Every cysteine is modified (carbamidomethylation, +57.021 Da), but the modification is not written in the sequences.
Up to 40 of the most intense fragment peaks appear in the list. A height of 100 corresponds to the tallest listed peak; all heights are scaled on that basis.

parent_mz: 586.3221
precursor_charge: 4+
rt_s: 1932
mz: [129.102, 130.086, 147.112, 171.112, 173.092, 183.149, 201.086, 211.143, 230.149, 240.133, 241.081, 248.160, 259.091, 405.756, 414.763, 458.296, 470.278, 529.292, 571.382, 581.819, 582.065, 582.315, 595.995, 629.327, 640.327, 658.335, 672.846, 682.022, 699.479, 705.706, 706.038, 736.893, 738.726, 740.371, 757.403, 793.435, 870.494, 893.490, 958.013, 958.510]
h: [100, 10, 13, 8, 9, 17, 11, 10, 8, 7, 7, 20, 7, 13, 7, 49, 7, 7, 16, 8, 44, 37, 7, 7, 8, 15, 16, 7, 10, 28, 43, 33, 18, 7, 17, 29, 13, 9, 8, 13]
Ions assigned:
y1: 147.112
y2: 248.160
y4: 458.296
y5: 571.382
y6: 699.479
y7^2: 414.763
y11^2: 672.846
y12^2: 736.893
y13^2: 793.435
y13^3: 529.292
y15^2: 893.490
y15^3: 595.995
y16^2: 958.013
y17^3: 682.022
y18^3: 705.706
y19^3: 738.726
b6: 658.335
b7: 757.403
b8: 870.494
y1-H2O: 129.102
y1-NH3: 130.086
y2-H2O: 230.149
y7-H2O^2: 405.756
y8-H2O^2: 470.278
b2-NH3: 211.143
b6-H2O: 640.327
b7-NH3: 740.371
p-H2O^4: 581.819
p-NH3^4: 582.065
internal VA: 171.112
internal AE-CO: 173.092
internal AE: 201.086
internal EE-H2O: 241.081
internal EE: 259.091
p-NH3^4 iso1: 582.315
y18^3 iso1: 706.038
y16^2 iso1: 958.510
Peptide: KVAEETVIKEEEEEKLPLTK 99%
Chemical formula: C103H176N24O37
Error: -1.5 ppm
Explained intensity: 96%
Bonds covered: 15 of 19
Protein: GA-binding protein subunit beta-2 (GABPB2, Q8TAK5)
Species: Homo sapiens
Residues whose order the peaks leave open: P17-L18

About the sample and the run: Species sampled: Homo sapiens. Dissociation method: HCD.